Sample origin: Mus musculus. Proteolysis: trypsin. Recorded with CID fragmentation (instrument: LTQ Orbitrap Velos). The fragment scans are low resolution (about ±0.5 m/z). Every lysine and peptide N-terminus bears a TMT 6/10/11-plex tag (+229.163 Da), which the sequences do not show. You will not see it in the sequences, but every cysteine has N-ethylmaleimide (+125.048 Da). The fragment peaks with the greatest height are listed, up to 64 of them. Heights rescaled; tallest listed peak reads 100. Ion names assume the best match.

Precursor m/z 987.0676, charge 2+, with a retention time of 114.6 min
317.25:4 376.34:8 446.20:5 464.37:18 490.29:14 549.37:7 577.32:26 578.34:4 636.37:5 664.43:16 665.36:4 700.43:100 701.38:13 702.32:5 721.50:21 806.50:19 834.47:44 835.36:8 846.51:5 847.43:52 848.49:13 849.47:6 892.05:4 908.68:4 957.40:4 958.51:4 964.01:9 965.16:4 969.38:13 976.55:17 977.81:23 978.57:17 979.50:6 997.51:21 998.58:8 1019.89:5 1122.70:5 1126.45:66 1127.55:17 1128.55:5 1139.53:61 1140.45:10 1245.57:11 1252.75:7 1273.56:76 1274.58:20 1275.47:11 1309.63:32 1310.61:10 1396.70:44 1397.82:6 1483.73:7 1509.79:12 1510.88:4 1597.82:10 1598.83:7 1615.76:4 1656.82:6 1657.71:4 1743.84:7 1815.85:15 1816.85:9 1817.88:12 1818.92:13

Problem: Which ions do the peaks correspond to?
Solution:
* 376.34 = y1 +K
* 490.29 = y2 +N
* 700.43 = y4 +PL
* 847.43 = y5 +F
* 976.55 = y6 +E
* 1139.53 = y7 +Y
* 1252.75 = y8 +L
* 1309.63 = y9 +G
* 1396.70 = y10 +S
* 1509.79 = y11 +L
* 1656.82 = y12 +F
* 317.25 = b1 +S
* 464.37 = b2 +F
* 577.32 = b3 +L
* 664.43 = b4 +S
* 721.50 = b5 +G
* 834.47 = b6 +L
* 997.51 = b7 +Y
* 1126.45 = b8 +E
* 1273.56 = b9 +F
* 1483.73 = b11 +PL
* 1597.82 = b12 +N
* 1122.70 = y7-NH3
* 446.20 = b2-H2O
* 549.37 = a3
* 636.37 = a4
* 806.50 = a6
* 1245.57 = a9
* 977.81 = prec-H2O^2+
* 578.34 = b3 M+1
* 665.36 = b4 M+1
* 701.38 = y4 M+1
* 835.36 = b6 M+1
* 848.49 = y5 M+1
* 998.58 = b7 M+1
* 1127.55 = b8 M+1
* 1140.45 = y7 M+1
* 1274.58 = b9 M+1
* 1310.61 = y9 M+1
* 1397.82 = y10 M+1
* 1510.88 = y11 M+1
* 1598.83 = b12 M+1
* 1657.71 = y12 M+1

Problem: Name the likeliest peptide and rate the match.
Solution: SFLSGLYEFPLNK (0.99)

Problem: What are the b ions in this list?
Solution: b1, b2, b3, b4, b5, b6, b7, b8, b9, b11 and b12.

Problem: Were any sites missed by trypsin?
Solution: Zero missed sites.

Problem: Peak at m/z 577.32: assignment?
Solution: mz=577.32; ion=b3; description=the first 3 residues (SFL), charge 1+

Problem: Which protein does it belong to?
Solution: tRNA (adenine(58)-N(1))-methyltransferase non-catalytic subunit TRM6 (Trmt6, Q8CE96), residues 250 to 262.